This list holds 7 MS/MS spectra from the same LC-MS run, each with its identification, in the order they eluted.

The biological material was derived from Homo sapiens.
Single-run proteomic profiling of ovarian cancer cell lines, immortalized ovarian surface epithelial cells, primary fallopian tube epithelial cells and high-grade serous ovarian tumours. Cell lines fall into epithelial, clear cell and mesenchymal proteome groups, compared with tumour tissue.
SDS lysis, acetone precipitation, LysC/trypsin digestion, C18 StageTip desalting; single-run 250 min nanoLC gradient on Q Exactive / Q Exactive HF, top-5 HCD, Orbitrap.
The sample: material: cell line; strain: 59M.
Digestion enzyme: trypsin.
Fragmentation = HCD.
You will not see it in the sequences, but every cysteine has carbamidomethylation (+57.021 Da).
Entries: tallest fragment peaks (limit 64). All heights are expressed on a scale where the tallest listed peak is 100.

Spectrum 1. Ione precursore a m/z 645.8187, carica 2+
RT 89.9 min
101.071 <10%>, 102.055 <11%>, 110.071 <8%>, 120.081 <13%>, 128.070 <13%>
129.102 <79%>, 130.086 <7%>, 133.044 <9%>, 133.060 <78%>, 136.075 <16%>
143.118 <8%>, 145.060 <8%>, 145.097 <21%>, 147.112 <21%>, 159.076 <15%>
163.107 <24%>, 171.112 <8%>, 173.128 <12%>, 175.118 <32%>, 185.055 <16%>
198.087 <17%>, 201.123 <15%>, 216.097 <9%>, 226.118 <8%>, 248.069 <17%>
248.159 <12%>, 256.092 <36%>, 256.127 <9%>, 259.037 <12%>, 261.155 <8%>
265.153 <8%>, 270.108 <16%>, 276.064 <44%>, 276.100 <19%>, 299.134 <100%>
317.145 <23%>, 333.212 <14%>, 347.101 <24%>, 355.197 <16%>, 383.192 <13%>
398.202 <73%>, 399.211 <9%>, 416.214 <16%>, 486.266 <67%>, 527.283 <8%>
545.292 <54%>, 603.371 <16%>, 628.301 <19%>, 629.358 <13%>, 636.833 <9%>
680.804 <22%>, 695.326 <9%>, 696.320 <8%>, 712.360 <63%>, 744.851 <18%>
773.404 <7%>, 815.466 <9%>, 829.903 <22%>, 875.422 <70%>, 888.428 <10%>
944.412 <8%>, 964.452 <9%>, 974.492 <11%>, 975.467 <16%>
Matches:
1. (carb)-TATVYPEPQNK (very high, 99%)
Modified residues: carbamylation on the N-terminus
Protein: NADP-dependent malic enzyme (ME1, P48163)
Identified fragments: y_1+ 147.112 | y_2+ 261.155 | y_4+ 486.266 | y_6+ 712.360 | y_7+ 875.422 | y_8+ 974.492 | b_1+ 145.060 | b_2+ 216.097 | b_3+ 317.145 | b_4+ 416.214 | y_1-H2O+ 129.102 | y_1-NH3+ 130.086 | b_2-H2O+ 198.087 | b_3-H2O+ 299.134 | b_4-H2O+ 398.202 | Q immonium 101.071 | E immonium 102.055 | Y immonium 136.075

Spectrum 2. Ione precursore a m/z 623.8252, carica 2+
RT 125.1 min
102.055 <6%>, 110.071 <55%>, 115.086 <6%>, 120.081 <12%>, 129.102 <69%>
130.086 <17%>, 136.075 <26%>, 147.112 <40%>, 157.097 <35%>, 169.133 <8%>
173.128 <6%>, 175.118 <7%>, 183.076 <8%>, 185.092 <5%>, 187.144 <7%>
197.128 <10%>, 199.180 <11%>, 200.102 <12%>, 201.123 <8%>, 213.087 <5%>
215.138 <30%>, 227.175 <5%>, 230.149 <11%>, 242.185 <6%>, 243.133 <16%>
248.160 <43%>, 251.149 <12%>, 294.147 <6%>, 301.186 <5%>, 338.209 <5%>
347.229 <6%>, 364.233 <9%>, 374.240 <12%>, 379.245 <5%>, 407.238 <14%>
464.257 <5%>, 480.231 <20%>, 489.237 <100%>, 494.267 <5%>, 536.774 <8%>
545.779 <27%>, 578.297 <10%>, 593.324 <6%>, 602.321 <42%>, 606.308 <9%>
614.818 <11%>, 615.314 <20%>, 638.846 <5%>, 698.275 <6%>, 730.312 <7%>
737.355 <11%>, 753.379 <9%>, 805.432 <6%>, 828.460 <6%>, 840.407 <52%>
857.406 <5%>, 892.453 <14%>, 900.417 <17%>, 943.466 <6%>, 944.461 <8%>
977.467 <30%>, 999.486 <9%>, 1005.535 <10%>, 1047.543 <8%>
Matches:
1. (carb)-LLHSENYVTK (very high, 99%)
Modified residues: carbamylation on the N-terminus
Protein: Calcium-binding protein 39 (CAB39, Q9Y376)
Identified fragments: y_1+ 147.112 | y_2+ 248.160 | y_3+ 347.229 | y_6+ 753.379 | y_7+ 840.407 | y_8+ 977.467 | y_8++ 489.237 | y_9++ 545.779 | b_1+ 157.097 | b_3+ 407.238 | b_4+ 494.267 | b_6+ 737.355 | b_7+ 900.417 | b_8+ 999.486 | y_1-NH3+ 130.086 | y_2-H2O+ 230.149 | y_8-H2O++ 480.231 | y_9-H2O++ 536.774 | a_1+ 129.102 | a_2+ 242.185 | a_3+ 379.245 | prec-H2O++ 614.818 | prec-NH3++ 615.314 | int(VT-CO) 173.128 | int(VT) 201.123 | int(LH) 251.149 | E immonium 102.055 | H immonium 110.071 | Y immonium 136.075

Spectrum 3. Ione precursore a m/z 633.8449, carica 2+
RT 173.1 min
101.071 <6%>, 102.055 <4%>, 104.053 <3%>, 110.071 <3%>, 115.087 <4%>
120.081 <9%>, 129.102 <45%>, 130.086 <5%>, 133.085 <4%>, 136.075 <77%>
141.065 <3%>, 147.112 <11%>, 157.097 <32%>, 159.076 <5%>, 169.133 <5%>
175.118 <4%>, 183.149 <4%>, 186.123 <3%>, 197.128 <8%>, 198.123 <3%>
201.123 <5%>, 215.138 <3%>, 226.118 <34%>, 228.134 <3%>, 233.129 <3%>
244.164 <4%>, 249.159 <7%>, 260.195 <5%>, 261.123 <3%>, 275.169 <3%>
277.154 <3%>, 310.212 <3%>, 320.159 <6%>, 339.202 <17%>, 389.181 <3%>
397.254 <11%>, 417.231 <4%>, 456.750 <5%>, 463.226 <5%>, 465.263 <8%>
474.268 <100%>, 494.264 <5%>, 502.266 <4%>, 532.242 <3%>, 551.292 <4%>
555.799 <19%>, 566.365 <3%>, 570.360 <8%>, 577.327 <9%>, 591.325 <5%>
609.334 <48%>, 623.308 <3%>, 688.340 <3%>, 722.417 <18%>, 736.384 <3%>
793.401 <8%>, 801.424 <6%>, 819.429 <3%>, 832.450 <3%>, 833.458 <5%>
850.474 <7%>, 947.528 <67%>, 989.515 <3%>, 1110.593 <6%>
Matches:
1. (carb)-IYPQIPDHLK (very high, 99%)
Modified residues: carbamylation on the N-terminus
Protein: Squalene monooxygenase (SQLE, Q14534)
Identified fragments: y_1+ 147.112 | y_2+ 260.195 | y_3+ 397.254 | y_5+ 609.334 | y_6+ 722.417 | y_7+ 850.474 | y_8+ 947.528 | y_8++ 474.268 | y_9+ 1110.593 | y_9++ 555.799 | b_1+ 157.097 | b_2+ 320.159 | y_1-NH3+ 130.086 | y_5-H2O+ 591.325 | y_7-NH3++ 417.231 | y_8-H2O++ 465.263 | a_1+ 129.102 | int(PQ-CO) 198.123 | int(PQ) 226.118 | int(YP-CO) 233.129 | int(YP) 261.123 | int(PQI) 339.202 | int(YPQ) 389.181 | int(IPDH) 463.226 | int(YPQI) 502.266 | int(PQIPDH) 688.340 | Q immonium 101.071 | H immonium 110.071 | Y immonium 136.075

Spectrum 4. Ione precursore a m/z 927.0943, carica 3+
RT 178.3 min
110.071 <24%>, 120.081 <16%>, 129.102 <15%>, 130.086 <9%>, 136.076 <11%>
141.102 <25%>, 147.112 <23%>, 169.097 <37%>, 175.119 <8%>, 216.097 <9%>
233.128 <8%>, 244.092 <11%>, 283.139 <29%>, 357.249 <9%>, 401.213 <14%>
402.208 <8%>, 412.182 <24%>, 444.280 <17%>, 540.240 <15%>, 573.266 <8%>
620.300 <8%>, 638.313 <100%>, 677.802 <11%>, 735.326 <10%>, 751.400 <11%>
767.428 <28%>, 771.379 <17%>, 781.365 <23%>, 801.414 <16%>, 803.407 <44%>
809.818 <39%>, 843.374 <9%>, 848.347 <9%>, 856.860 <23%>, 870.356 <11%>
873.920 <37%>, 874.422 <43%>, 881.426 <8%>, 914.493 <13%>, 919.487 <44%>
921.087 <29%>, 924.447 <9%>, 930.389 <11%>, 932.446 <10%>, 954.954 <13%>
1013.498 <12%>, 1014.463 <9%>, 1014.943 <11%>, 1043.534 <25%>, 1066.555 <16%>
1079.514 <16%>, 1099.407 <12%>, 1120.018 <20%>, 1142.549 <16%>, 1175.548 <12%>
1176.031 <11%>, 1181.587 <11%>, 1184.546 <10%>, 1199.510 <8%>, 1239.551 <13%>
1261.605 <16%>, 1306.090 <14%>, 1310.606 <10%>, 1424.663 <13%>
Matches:
1. PANEQSQDFSIHNEDFPALPGSSYK isolated at M+1 (high, 90%)
Modified residues: none
Protein: CCR4-NOT transcription complex subunit 2 (CNOT2, Q9NZN8)
Identified fragments: y_1+ 147.112 | y_6+ 638.313 | y_7+ 751.400 | y_9+ 919.487 | y_10+ 1066.555 | y_11+ 1181.587 | y_13+ 1424.663 | y_14++ 781.365 | y_16++ 881.426 | y_17++ 954.954 | y_20++ 1120.018 | b_2+ 169.097 | b_3+ 283.139 | b_4+ 412.182 | b_5+ 540.240 | b_8+ 870.356 | b_12++ 677.802 | b_15++ 856.860 | b_16++ 930.389 | y_1-H2O+ 129.102 | y_1-NH3+ 130.086 | y_6-H2O+ 620.300 | y_22-H2O++ 1239.551 | b_15-NH3++ 848.347 | a_2+ 141.102 | prec-NH3+++ 921.087 | int(QS) 216.097 | int(NE) 244.092 | H immonium 110.071 | F immonium 120.081 | Y immonium 136.076

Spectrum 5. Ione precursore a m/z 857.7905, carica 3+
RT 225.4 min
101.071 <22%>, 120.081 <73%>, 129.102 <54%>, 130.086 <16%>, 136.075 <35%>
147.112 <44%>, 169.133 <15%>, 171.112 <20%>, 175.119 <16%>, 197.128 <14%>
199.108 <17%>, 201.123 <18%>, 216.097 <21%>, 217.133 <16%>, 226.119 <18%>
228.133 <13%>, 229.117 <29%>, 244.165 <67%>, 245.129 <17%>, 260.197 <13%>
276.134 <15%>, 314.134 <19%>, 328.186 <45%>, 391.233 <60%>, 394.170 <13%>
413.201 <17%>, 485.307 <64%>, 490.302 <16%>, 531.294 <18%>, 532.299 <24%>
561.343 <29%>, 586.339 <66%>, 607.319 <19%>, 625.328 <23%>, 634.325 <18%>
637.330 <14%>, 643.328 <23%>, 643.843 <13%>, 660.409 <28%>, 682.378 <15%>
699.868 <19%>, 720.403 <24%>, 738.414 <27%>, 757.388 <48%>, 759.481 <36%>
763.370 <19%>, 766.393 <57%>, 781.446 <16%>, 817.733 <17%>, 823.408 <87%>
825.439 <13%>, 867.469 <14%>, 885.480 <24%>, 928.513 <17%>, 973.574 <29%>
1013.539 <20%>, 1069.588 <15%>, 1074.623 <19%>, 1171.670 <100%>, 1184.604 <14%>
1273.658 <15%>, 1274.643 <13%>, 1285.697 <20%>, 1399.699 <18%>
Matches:
1. EGNKPVLFQGNTNPTDVVVAVFPK isolated at M+1 (high, 90%)
Modified residues: none
Protein: Neuropilin-1 (NRP1, O14786)
Identified fragments: y_1+ 147.112 | y_2+ 244.165 | y_3+ 391.233 | y_4+ 490.302 | y_5+ 561.343 | y_6+ 660.409 | y_7+ 759.481 | y_9+ 973.574 | y_10+ 1074.623 | y_11+ 1171.670 | y_11++ 586.339 | b_6+ 625.328 | b_7+ 738.414 | b_8+ 885.480 | b_9+ 1013.539 | b_11+ 1184.604 | b_12++ 643.328 | b_13+ 1399.699 | y_1-H2O+ 129.102 | y_1-NH3+ 130.086 | b_6-H2O+ 607.319 | b_7-H2O+ 720.403 | b_8-H2O+ 867.469 | b_12-H2O++ 634.325 | int(PV-CO) 169.133 | int(VA) 171.112 | int(PV) 197.128 | int(PT) 199.108 | int(NT) 216.097 | int(FP-CO) 217.133 | int(FP) 245.129 | int(FQ) 276.134 | int(PTD) 314.134 | int(PTDV) 413.201 | Q immonium 101.071 | F immonium 120.081

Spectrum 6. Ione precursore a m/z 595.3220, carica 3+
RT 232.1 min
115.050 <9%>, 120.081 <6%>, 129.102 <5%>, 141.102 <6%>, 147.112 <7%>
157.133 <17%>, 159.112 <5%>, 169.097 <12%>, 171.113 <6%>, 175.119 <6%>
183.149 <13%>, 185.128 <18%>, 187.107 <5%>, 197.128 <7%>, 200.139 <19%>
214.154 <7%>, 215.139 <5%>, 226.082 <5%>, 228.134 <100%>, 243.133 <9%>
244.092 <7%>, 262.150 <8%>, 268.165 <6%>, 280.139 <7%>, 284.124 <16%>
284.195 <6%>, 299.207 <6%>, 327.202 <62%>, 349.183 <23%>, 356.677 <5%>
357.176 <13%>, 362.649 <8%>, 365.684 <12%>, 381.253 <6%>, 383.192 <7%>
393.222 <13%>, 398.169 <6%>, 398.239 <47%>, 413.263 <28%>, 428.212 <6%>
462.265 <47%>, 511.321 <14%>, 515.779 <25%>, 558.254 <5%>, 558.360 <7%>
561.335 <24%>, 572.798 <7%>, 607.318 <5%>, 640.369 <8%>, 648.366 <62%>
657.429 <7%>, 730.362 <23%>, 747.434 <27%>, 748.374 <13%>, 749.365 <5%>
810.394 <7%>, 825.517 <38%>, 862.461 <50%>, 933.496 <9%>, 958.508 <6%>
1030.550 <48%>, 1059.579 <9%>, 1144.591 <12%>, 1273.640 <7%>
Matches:
1. (carb)-AIVAIENPADVSVISSR (very high, 99%)
Modified residues: carbamylation on the N-terminus
Identified fragments: y_1+ 175.119 | y_2+ 262.150 | y_3+ 349.183 | y_4+ 462.265 | y_5+ 561.335 | y_6+ 648.366 | y_7+ 747.434 | y_8+ 862.461 | y_9+ 933.496 | y_10+ 1030.550 | y_10++ 515.779 | y_11+ 1144.591 | y_11++ 572.798 | y_12+ 1273.640 | b_1+ 115.050 | b_2+ 228.134 | b_3+ 327.202 | b_4+ 398.239 | b_5+ 511.321 | b_6+ 640.369 | a_2+ 200.139 | a_3+ 299.207 | int(PA-CO) 141.102 | int(AI-CO) 157.133 | int(VS-CO) 159.112 | int(PA) 169.097 | int(VA) 171.113 | int(AI) 185.128 | int(VS) 187.107 | int(IE-CO) 215.139 | int(EN-H2O) 226.082 | int(IE) 243.133 | int(EN) 244.092 | int(PAD) 284.124 | int(IVA) 284.195 | int(IEN) 357.176 | int(PADV) 383.192 | int(NPAD) 398.169 | int(AIEN) 428.212

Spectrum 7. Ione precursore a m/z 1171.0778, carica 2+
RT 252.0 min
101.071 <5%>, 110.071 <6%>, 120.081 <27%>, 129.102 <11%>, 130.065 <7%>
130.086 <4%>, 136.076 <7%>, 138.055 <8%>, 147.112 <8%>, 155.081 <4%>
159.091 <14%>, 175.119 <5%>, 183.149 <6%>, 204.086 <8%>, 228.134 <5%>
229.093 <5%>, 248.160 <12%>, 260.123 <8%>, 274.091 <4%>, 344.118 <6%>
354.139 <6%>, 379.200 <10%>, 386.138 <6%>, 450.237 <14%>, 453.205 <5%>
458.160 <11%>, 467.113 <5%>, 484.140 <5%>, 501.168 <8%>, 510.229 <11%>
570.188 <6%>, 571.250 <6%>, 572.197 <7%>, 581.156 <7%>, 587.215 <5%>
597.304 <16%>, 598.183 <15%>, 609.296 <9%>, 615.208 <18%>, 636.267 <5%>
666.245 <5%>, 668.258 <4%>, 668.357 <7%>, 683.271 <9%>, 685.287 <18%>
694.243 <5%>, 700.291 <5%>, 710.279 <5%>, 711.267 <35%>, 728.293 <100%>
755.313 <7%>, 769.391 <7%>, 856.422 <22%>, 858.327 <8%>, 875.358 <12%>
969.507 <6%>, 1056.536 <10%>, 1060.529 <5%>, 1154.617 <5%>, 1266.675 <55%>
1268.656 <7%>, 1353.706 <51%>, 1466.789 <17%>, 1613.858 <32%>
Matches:
1. (ac)-NDNDNIFLSPLSISTAFAMTK (high, 90%)
Modified residues: acetylation on the N-terminus
Protein: Antithrombin-III (SERPINC1, P01008)
Identified fragments: y_1+ 147.112 | y_2+ 248.160 | y_3+ 379.200 | y_4+ 450.237 | y_5+ 597.304 | y_7+ 769.391 | y_8+ 856.422 | y_9+ 969.507 | y_10+ 1056.536 | y_12+ 1266.675 | y_13+ 1353.706 | y_14+ 1466.789 | y_15+ 1613.858 | b_7+ 875.358 | y_1-H2O+ 129.102 | y_1-NH3+ 130.086 | b_6-H2O+ 710.279 | b_7-NH3+ 858.327 | int(NI) 228.134 | int(STA) 260.123 | int(NDN) 344.118 | F immonium 120.081